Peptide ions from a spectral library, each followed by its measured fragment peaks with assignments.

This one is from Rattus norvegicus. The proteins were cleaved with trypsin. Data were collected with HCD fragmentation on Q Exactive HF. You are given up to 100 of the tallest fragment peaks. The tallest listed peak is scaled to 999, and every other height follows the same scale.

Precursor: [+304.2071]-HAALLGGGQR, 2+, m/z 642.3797
<peaks>
136.076	58
158.093	196 y1-NH3
175.119	717 y1
175.157	48
178.167	46
179.170	47
181.108	57
184.118	56
186.088	128
189.099	65
209.104	164
221.640	72
230.170	364
232.177	51
233.181	144
243.109	53 internal GGQ
248.194	60
256.166	145 internal AAL
257.159	231
262.130	57
266.124	49
268.141	81
269.125	69
280.141	91
286.151	101 y2-NH3
292.677	472
300.131	102 internal GGGQ
302.183	52
303.178	76 y2
304.028	262
305.215	555 tag ion
321.209	188
323.225	51
326.146	108
337.161	47
343.172	105 y3-NH3
349.220	158
355.185	52
360.199	85 y3
376.252	87
388.287	120
393.224	85
400.194	96 y4-NH3
413.214	60
414.279	462 a1
417.220	127 y4
423.162	67
439.206	53
440.189	91
442.274	633 b1
451.320	68
457.215	212 y5-NH3
474.242	255 y5
485.317	70 a2
506.308	77
512.310	53
513.311	448 b2
536.294	57
537.295	66
540.304	63
542.311	65
553.273	196
556.353	63 a3
570.297	114 y6-NH3
570.319	75
584.348	520 b3
587.326	221 y6
624.343	94
649.381	53
650.379	60
653.391	48
655.399	96
669.436	64 a4
683.384	75 y7-NH3
696.516	54
697.432	306 b4
700.411	201 y7
754.419	76 y8-NH3
771.448	351 y8
810.516	73 b5
825.457	69 y9-NH3
842.485	732 y9
961.538	65
972.533	53
979.543	206
1036.562	69
1051.572	75
1054.589	167
1105.592	178
1106.589	216
1108.600	80
1109.594	109
1110.602	220
1122.616	529
1123.614	987
1126.625	634
1127.629	965
1128.524	53
1128.632	999
1155.620	53
</peaks>
Conf.: 99%

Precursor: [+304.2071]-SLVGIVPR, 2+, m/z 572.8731
<peaks>
120.081	118
136.076	94
140.082	129
143.118	46 internal GI-CO
157.109	36 y1-H2O
158.093	151 y1-NH3
159.092	68
167.093	30
171.113	31 internal GI
175.119	463 y1
175.157	25
185.104	25
185.165	40
201.124	33
210.153	76
210.187	33
210.192	54
210.197	33
212.139	102
225.098	25
230.150	41
230.170	220
233.180	60
240.134	31
254.161	46 y2-H2O
255.145	660 y2-NH3
270.181	155 internal LVG
272.172	620 y2
282.182	34
302.703	26
304.030	51
305.214	193 tag ion
323.225	174
339.202	74
354.214	66 y3-NH3
355.271	78
357.213	58
364.252	63 a1
369.250	37 internal VGIV
371.240	111 y3
376.252	34
383.265	72 internal LVGI
388.288	48
390.304	46
392.246	276 b1
404.283	57
406.263	37
418.299	131
430.267	25
442.273	30
451.320	180
452.284	43
468.277	25
470.298	28
477.336	87 a2
484.325	53 y4
487.289	27
487.320	25 b2-H2O
489.337	24
505.299	26
505.331	259 b2
517.347	28
531.383	51
541.346	129 y5
576.404	45 a3
588.384	25
589.387	40
590.389	56
592.363	30
595.358	25
600.374	41
604.400	166 b3
618.383	43
640.415	113 y6
661.421	834 b4
689.454	24
699.441	25
716.448	25
717.450	35
746.510	124 a5
753.499	88 y7
774.505	279 b5
780.396	31
840.531	50
873.572	67 b6
897.553	46
912.564	30
915.576	102
965.590	25
966.579	75
969.586	65
970.591	95
971.590	100
983.602	425
986.612	370
987.614	548
988.616	999
1012.598	35
1015.609	38
1016.612	60
</peaks>
Conf.: 90%

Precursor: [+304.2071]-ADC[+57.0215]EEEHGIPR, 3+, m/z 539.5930
<peaks>
120.069	45
136.076	25
138.066	21
140.082	93
158.092	99 y1-NH3
159.076	22
167.093	29 internal HG-CO
175.119	481 y1
176.082	23
185.103	24
187.071	32
195.076	22
195.088	190 internal HG
199.071	107
210.086	72
210.122	38
210.127	66
210.132	42
212.139	79
213.087	23
221.103	113
230.150	28
230.170	130
232.140	29
233.180	45
241.082	117 internal EE-H2O
246.143	24
249.098	110 internal EH-H2O
254.161	54 y2-H2O
254.656	26
255.145	463 y2-NH3
259.092	37 internal EE
267.108	80 internal EH
272.171	672 y2
276.064	45 internal DC[+57.0215]
280.176	26
290.080	47 internal C[+57.0215]E
290.161	120
290.171	259 y5++
301.162	26
304.023	79
305.214	139 tag ion
306.119	73 internal EHG-H2O
308.171	181 internal HGI
324.130	105 internal EHG
345.688	29 y6-H2O++
348.256	65 a1
368.228	27 y3-NH3
376.251	272 b1
378.140	32
385.255	112 y3
388.287	36
391.209	53
419.123	35 internal C[+57.0215]EE
419.203	32
435.162	65
437.214	28 internal EHGI
442.277	999 y4
451.319	130
453.172	63 internal EEHG
490.276	32
491.278	616 b2
508.305	142
520.250	23
522.356	28
548.247	25
548.300	87
560.299	236
564.204	29
566.256	33
579.336	569 y5
580.363	25
588.251	40 b7++
593.393	26
616.762	58 b8++
620.317	31
623.314	121 a3
651.309	269 b3
690.369	69 y6-H2O
691.351	27 y6-NH3
708.378	213 y6
752.357	111 a4
780.351	244 b4
819.411	54 y7-H2O
822.487	27
837.421	140 y7
857.271	38
881.398	62 a5
909.393	139 b5
923.499	24
928.309	24
948.451	39 y8-H2O
966.463	67 y8
970.355	23
1010.440	30 a6
1038.436	82 b6
1126.495	90 y9
1224.495	22 y10-NH3
1241.522	75 y10
1313.554	24
</peaks>
Conf.: 99%

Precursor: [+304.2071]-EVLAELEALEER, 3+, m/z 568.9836
<peaks>
120.081	239
136.076	91
155.082	39
157.134	116 internal LA-CO
158.093	147 y1-NH3
159.092	30
169.134	45
173.092	95 internal AE-CO
175.119	510 y1
183.076	22 internal AE-H2O
184.061	36
185.129	79 internal LA
197.129	100
199.072	21
201.087	282 internal AE
215.139	201 internal EL-CO
225.123	48 internal EL-H2O
225.163	21
226.119	46
227.103	47
230.170	72
232.526	24
233.180	21
241.082	31 internal EE-H2O
243.134	184 internal EL
259.092	43 internal EE
268.166	33
269.124	84
286.151	26 y2-H2O
286.176	23
287.135	114 y2-NH3
296.160	33 internal LAE-H2O
304.019	74
304.030	321
304.161	468 y2
305.214	129 tag ion
314.171	141 internal LAE
323.708	29
354.165	54 internal ELE-H2O
359.227	21
362.236	22
372.176	24 internal ELE
372.853	22
380.156	31
388.288	22
392.247	46
398.167	62
403.236	22
406.262	59 a1
413.222	57
415.193	27 y3-H2O
416.178	30 y3-NH3
418.299	73
425.203	45
431.233	54
433.205	202 y3
433.254	50
434.257	731 b1
441.218	55
443.214	32 internal AELE
451.320	70
458.226	30
459.228	79
505.233	22
505.330	165 a2
523.286	23
529.262	21 y4-NH3
532.322	55
533.326	999 b2
546.289	201 y4
556.299	21
580.308	49
592.362	32
599.314	21 y5-H2O
600.299	44 y5-NH3
608.355	28
617.326	522 y5
618.414	110 a3
645.406	46
646.410	792 b3
689.452	24 a4
699.511	54
699.548	42
716.443	24
717.447	466 b4
728.356	119 y6-H2O
746.368	369 y6
777.395	27
818.493	51 a5
845.486	42
846.489	529 b5
859.452	167 y7
870.710	22
895.449	43
959.571	22 b6
970.479	49 y8-H2O
988.490	34 y8
1023.505	21
1059.532	37 y9
1389.953	21
</peaks>
Conf.: 99%